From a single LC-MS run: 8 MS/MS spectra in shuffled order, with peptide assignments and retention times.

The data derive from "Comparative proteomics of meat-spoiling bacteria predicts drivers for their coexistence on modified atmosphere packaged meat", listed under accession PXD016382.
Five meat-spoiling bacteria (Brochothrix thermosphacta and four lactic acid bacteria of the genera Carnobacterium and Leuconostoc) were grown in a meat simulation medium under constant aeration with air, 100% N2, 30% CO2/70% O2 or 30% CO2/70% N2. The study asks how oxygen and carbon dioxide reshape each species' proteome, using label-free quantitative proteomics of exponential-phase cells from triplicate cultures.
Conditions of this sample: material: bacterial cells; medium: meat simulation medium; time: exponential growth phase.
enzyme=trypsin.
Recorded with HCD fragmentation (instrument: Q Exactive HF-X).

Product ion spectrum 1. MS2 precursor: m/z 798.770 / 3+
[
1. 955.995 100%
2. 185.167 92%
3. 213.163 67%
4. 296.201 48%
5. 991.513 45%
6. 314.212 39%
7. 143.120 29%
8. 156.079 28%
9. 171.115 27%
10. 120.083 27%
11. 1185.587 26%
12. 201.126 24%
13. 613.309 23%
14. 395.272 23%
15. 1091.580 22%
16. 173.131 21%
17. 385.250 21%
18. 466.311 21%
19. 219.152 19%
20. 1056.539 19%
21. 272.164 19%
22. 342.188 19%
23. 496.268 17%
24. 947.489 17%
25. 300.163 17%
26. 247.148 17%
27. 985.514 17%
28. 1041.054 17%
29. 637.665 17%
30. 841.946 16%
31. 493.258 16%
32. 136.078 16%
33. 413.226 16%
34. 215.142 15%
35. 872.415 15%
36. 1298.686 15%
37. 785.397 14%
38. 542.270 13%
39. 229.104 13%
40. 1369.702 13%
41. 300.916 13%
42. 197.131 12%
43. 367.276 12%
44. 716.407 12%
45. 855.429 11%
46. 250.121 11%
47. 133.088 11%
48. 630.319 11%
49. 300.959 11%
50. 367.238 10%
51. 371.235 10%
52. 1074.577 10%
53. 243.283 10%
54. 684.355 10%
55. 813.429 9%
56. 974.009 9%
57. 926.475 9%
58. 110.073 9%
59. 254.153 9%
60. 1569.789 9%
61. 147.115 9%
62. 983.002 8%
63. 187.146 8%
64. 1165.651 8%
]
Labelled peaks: y1+ at 156.08, y4+ at 493.26, y5+ at 630.32, y7+ at 872.42, y8+ at 985.51, y9+ at 1056.54, y10+ at 1185.59, y11+ at 1298.69, y12+ at 1369.70, y14+ at 1569.79, y14++ at 785.40, y15++ at 841.95, y17++ at 956.00, y18++ at 991.51, y19++ at 1041.05, y20++ at 1091.58, b2+ at 213.16, b3+ at 314.21, y17-NH3++ at 947.49, y18-NH3++ at 983.00, b3-H2O+ at 296.20, b4-H2O+ at 395.27, b5-H2O+ at 466.31, a2+ at 185.17, internal VA-CO at 143.12, internal VA at 171.12, internal TV-CO at 173.13, internal LT-CO at 187.15, internal LT-H2O at 197.13, internal TV at 201.13, internal LT at 215.14, internal PM at 229.10, internal TVA-H2O at 254.15, internal TVA at 272.16, internal PML at 342.19, internal LTVA at 385.25, internal APML at 413.23, internal PMLAE at 542.27, internal PMLAEA at 613.31, Imm-H at 110.07
Putative IDs:
1. VLTVAPMLAEAIEAIQNHHSIH [99%]
Elution time: 65.8 minutes

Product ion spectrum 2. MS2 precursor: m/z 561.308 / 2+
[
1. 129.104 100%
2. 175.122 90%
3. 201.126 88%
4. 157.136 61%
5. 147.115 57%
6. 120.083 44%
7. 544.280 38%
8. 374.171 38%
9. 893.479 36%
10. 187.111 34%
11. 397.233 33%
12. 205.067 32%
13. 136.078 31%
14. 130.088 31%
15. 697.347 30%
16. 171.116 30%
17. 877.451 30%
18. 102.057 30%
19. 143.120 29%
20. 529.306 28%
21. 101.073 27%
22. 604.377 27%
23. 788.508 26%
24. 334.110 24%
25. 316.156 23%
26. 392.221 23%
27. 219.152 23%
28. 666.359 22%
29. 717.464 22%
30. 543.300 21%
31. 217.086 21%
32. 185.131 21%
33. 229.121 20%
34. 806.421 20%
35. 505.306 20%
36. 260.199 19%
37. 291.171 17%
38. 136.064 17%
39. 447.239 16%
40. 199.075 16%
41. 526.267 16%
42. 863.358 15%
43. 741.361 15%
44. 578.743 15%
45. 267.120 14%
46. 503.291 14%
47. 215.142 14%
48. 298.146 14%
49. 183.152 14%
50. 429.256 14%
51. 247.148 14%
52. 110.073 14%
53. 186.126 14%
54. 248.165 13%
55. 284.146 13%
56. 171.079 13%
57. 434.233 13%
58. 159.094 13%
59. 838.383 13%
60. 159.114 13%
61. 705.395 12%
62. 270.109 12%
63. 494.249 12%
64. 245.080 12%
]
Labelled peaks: y1+ at 147.12, y3+ at 291.17, y4+ at 392.22, y5+ at 505.31, y6+ at 604.38, y7+ at 717.46, y8+ at 788.51, b2+ at 205.07, b3+ at 334.11, y1-H2O+ at 129.10, y1-NH3+ at 130.09, y2-H2O+ at 186.13, y2-NH3+ at 187.11, precursor-CH4SO++ at 529.31, Imm-E at 102.06
Putative IDs:
1. M[Oxidation]GEAIVITSGK [99%]
Elution time: 36.8 minutes

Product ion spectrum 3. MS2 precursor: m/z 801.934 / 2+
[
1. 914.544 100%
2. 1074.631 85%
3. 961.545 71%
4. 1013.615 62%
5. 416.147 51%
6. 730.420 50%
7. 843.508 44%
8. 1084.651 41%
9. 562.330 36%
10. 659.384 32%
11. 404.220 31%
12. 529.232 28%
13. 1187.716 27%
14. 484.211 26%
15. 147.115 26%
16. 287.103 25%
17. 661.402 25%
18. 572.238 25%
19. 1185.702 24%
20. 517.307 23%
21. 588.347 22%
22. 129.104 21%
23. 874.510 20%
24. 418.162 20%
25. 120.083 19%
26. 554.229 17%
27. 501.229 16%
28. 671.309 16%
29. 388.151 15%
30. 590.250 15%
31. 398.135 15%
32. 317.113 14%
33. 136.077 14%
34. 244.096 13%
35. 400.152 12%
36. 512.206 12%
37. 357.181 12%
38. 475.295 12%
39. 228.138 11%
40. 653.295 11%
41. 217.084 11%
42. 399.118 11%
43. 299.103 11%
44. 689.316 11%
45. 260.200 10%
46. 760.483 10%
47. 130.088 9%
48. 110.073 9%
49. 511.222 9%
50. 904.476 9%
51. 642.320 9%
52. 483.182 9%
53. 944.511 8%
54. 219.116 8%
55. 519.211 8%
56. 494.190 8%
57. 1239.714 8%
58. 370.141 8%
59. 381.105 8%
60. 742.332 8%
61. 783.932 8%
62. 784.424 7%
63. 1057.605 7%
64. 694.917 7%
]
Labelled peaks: y1+ at 147.12, y4+ at 404.22, y5+ at 517.31, y6+ at 588.35, y7+ at 659.38, y8+ at 730.42, y9+ at 843.51, y10+ at 914.54, y11+ at 1013.62, y12+ at 1084.65, y13+ at 1185.70, b4+ at 317.11, b5+ at 418.16, b6+ at 519.21, b7+ at 590.25, b8+ at 689.32, y1-H2O+ at 129.10, y1-NH3+ at 130.09, b4-H2O+ at 299.10, b5-H2O+ at 400.15, b7-H2O+ at 572.24, b8-H2O+ at 671.31, internal DT at 217.08
Putative IDs:
1. GGSDTTAVALAAALGAEK [99%]
Elution time: 55.4 minutes

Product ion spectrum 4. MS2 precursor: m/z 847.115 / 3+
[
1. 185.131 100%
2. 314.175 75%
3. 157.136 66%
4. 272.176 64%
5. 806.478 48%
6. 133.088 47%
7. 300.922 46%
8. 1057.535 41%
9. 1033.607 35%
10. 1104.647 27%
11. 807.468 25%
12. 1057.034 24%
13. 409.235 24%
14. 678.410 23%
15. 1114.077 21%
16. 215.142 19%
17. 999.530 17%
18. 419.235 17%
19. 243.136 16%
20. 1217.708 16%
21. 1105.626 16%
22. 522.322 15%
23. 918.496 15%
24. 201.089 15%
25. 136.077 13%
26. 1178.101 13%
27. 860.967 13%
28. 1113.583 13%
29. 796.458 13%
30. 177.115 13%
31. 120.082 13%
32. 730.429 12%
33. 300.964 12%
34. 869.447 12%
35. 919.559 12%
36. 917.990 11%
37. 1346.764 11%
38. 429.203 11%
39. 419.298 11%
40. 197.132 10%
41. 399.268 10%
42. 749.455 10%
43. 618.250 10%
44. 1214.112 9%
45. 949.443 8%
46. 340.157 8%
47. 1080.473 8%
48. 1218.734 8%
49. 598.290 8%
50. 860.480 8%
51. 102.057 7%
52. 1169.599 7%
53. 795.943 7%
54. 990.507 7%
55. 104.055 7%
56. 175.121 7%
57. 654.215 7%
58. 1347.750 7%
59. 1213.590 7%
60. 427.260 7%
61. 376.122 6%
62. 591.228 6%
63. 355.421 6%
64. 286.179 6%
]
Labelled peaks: y1+ at 175.12, y2+ at 272.18, y3+ at 409.24, y4+ at 522.32, y6+ at 678.41, y7+ at 749.46, y8+ at 806.48, y9+ at 919.56, y10+ at 1033.61, y11+ at 1104.65, y12+ at 1217.71, y13+ at 1346.76, y14++ at 730.43, y15++ at 795.94, y16++ at 860.48, y17++ at 917.99, y18++ at 999.53, y19++ at 1057.03, y20++ at 1113.58, y21++ at 1178.10, b2+ at 185.13, b3+ at 314.18, b4+ at 427.26, b8+ at 949.44, b9+ at 1080.47, y18-H2O++ at 990.51, y21-NH3++ at 1169.60, a2+ at 157.14, a3+ at 286.18, a4+ at 399.27, internal AE at 201.09, internal EI-CO at 215.14, internal EI at 243.14, internal DEM at 376.12, internal AEID at 429.20, Imm-E at 102.06, Imm-M at 104.06, Imm-Y at 136.08, y17++ isotope at 918.50, y19++ isotope at 1057.54, y20++ isotope at 1114.08
Putative IDs:
1. LAEIDYDEMLELANLGAGVLHPR [99%]
Elution time: 67.2 minutes

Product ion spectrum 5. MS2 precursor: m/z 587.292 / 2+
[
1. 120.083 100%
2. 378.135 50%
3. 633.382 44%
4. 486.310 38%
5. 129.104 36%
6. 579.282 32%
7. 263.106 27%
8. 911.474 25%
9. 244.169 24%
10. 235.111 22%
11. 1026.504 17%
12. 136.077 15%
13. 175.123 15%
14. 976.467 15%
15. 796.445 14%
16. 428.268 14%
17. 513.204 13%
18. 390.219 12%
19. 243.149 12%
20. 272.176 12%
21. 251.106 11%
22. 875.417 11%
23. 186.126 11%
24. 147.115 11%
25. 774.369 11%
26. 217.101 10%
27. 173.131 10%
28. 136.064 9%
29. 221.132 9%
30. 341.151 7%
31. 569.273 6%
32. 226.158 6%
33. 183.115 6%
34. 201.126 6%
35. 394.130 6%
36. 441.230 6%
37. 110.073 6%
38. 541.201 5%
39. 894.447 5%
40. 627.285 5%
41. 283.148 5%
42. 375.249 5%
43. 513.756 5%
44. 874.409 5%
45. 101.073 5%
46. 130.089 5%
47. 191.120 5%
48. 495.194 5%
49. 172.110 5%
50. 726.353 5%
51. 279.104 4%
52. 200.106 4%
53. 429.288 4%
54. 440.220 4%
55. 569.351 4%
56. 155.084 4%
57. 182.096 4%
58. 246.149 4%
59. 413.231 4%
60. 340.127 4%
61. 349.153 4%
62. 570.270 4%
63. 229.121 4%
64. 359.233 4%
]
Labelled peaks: y1+ at 147.12, y2+ at 244.17, y4+ at 429.29, y5+ at 486.31, y6+ at 633.38, y7+ at 796.45, y8+ at 911.47, y9+ at 1026.50, y9++ at 513.76, b2+ at 263.11, b3+ at 378.14, b4+ at 541.20, y1-H2O+ at 129.10, y1-NH3+ at 130.09, y2-H2O+ at 226.16, y8-NH3+ at 894.45, a2+ at 235.11, a4+ at 513.20, internal GK at 186.13, internal GGK at 243.15, internal DY-CO at 251.11, internal DY at 279.10, internal FGGK at 390.22, internal DDY at 394.13, Imm-F at 120.08, Imm-Y at 136.08
Putative IDs:
1. FDDYFGGKPK [99%]
Elution time: 37.2 minutes

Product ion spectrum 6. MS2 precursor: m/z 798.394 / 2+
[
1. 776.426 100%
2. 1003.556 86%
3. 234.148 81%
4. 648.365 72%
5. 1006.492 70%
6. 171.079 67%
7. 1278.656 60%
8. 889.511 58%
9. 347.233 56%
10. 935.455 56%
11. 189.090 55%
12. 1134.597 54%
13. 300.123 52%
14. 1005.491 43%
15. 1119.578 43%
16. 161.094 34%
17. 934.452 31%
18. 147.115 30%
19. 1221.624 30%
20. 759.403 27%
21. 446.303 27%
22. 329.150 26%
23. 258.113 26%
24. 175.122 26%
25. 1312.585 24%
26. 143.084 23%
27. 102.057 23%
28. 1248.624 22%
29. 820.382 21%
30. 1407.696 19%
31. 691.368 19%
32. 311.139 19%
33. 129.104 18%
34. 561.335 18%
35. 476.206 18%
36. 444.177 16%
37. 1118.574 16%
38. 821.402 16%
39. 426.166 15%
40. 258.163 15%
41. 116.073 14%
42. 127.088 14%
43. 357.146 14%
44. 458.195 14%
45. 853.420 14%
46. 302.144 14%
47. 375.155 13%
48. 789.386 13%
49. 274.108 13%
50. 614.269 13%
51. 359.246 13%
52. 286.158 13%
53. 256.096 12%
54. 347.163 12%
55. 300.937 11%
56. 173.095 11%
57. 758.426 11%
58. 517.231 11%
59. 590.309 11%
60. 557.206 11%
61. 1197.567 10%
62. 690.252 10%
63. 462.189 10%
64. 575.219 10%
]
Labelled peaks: y1+ at 147.12, y2+ at 234.15, y3+ at 347.23, y4+ at 446.30, y5+ at 561.34, y6+ at 648.37, y7+ at 776.43, y8+ at 889.51, y9+ at 1003.56, y10+ at 1134.60, y11+ at 1221.62, y12+ at 1278.66, y13+ at 1407.70, b2+ at 189.09, b4+ at 375.16, b5+ at 462.19, y1-H2O+ at 129.10, y7-NH3+ at 759.40, b2-H2O+ at 171.08, b3-H2O+ at 300.12, b4-H2O+ at 357.15, b5-H2O+ at 444.18, b6-H2O+ at 575.22, b7-NH3+ at 690.25, a2+ at 161.09, precursor-H2O++ at 789.39, internal EGS-H2O at 256.10, internal EGS at 274.11, Imm-E at 102.06
Putative IDs:
1. STEGSMNIQSDVLSK [99%]
Likely also present: SSTAELANETC[Carbamidomethyl]AAIR (2+), giving y1+ at 175.12, b4+ at 347.16, y3+ at 359.25, b5+ at 476.21, y6+ at 691.37, y8+ at 934.45, y9+ at 1005.49, y10+ at 1118.57
Elution time: 43.5 minutes

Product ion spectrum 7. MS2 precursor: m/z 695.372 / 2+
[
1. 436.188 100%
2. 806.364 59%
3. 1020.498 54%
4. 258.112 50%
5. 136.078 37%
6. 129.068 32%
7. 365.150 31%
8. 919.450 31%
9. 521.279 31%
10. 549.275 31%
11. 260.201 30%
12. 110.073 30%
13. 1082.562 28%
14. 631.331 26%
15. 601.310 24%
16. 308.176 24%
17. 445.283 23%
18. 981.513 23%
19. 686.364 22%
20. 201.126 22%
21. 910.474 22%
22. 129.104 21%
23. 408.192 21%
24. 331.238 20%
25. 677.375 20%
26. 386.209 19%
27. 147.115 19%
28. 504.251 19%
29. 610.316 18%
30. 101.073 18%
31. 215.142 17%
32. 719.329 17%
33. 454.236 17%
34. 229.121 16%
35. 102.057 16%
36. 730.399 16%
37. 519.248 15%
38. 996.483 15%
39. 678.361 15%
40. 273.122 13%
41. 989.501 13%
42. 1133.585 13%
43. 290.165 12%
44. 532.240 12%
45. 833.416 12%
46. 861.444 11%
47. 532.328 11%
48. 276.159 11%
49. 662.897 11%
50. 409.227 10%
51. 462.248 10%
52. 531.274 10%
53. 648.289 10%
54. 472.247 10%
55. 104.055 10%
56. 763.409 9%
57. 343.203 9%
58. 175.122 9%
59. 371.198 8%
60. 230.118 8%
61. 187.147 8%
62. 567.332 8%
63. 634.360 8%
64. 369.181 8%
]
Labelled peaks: y1+ at 175.12, y6+ at 634.36, y7+ at 763.41, y8+ at 910.47, y9+ at 981.51, y10+ at 1082.56, y11++ at 610.32, b3+ at 308.18, b4+ at 409.23, y11-H2O++ at 601.31, b3-H2O+ at 290.17, b5-H2O+ at 462.25, precursor-H2O++ at 686.36, Imm-E at 102.06, Imm-H at 110.07
Putative IDs:
1. GLHTAFESISTAR [99%]
Likely also present: GAEITISAEGADEK (2+), giving b2+ at 129.07, y1+ at 147.12, b3+ at 258.11, y2+ at 276.16, b4+ at 371.20, b5+ at 472.25, y5+ at 519.25, y6+ at 648.29, y7+ at 719.33, y8+ at 806.36, y9+ at 919.45, y10+ at 1020.50, y11+ at 1133.59
Elution time: 41.3 minutes

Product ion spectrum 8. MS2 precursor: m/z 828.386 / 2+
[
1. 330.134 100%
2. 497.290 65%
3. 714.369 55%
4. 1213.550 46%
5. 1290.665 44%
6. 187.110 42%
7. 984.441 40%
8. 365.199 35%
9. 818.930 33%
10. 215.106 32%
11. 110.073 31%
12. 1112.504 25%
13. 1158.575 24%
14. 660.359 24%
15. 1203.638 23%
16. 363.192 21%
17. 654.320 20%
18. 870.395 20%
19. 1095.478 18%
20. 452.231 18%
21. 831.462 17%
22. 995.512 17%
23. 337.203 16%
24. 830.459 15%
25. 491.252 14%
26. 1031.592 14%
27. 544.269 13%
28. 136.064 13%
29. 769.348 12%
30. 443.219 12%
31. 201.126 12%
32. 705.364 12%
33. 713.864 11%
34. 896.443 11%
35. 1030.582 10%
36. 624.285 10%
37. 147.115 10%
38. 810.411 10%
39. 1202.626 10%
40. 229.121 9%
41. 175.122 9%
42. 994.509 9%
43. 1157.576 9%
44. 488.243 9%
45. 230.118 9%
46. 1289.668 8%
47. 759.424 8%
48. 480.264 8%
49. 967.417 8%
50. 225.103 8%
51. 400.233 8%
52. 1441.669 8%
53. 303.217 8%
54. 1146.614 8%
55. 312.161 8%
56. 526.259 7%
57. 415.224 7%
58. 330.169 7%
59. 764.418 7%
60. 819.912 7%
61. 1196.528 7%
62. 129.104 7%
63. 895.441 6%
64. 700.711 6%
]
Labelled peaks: y1+ at 147.12, y3+ at 363.19, y4+ at 491.25, y5+ at 654.32, y6+ at 769.35, y7+ at 870.40, y8+ at 984.44, y9+ at 1112.50, y10+ at 1213.55, y12+ at 1441.67, b2+ at 215.11, b3+ at 330.13, b4+ at 443.22, b5+ at 544.27, y1-H2O+ at 129.10, y8-NH3+ at 967.42, y9-NH3+ at 1095.48, y10-NH3+ at 1196.53, b5-H2O+ at 526.26, a2+ at 187.11, a4+ at 415.22, internal DLT-H2O at 312.16, internal DLT at 330.17
Putative IDs:
1. DVDLTQNTDYQSEK [99%]
Elution time: 36.6 minutes